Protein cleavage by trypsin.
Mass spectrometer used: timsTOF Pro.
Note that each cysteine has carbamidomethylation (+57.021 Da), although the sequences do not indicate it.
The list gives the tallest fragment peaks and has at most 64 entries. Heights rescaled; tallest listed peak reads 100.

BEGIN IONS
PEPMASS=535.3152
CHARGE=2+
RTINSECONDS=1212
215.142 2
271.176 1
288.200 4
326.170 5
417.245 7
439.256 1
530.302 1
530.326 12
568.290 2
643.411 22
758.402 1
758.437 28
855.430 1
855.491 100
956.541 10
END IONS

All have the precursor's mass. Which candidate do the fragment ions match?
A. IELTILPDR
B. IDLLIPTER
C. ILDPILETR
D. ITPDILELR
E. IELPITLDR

D fits best.

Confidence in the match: 99%
Assignments:
215.142	b2
271.176	y2-NH3
288.200	y2
326.170	PDI internal
417.245	y3
439.256	PDIL internal
530.326	y4
643.411	y5
758.437	y6
855.491	y7
956.541	y8